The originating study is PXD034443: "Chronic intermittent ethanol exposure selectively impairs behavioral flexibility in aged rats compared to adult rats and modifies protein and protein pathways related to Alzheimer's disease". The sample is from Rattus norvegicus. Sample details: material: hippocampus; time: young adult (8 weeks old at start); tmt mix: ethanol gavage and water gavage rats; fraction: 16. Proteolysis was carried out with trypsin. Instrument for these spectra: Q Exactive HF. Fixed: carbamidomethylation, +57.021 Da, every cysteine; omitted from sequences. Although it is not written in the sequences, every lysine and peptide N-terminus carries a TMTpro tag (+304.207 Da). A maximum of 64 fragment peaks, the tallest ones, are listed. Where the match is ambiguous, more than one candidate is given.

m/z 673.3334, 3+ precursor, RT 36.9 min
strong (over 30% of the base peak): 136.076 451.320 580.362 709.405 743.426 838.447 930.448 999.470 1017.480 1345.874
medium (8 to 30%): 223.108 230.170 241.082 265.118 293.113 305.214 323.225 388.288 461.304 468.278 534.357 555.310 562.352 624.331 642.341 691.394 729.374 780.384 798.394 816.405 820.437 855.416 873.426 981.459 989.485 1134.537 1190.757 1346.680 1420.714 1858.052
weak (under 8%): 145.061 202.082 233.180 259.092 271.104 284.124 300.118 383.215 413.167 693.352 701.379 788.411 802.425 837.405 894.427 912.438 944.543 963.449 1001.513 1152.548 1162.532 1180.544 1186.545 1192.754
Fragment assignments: y1 +K (451.320); y2 +E (580.362); y3 +E (709.405); y4 +E (838.447); y5 +Y (1001.513); b1 +Y (468.278); b2 +S (555.310); b3 +S (642.341); b4 +S (729.374); b5 +S (816.405); b6 +G (873.426); b7 +G (930.448); b8 +S (1017.480); b9 +Y (1180.544); y2-H2O (562.352); y3-H2O (691.394); y4-H2O (820.437); b3-H2O (624.331); b5-H2O (798.394); b6-H2O (855.416); b7-H2O (912.438); b8-H2O (999.470); b9-H2O (1162.532); a4 (701.379); a5 (788.411); a8 (989.485); a9 (1152.548); internal SG (145.061); internal SGG (202.082); internal EE-H2O (241.082); internal EE (259.092); internal YE-CO (265.118); internal YE (293.113); immonium Y (136.076); whole tag (305.214)
Proposed sequence: YSSSSGGSYEEEK
Conf.: 0.99
Intensity explained: 72% | Cleavages seen: 12 of 12 | Protein: FRY like transcription coactivator (Fryl, D3ZQY4) | Position in protein: 1644-1656 | Order not fixed by the main ion series: none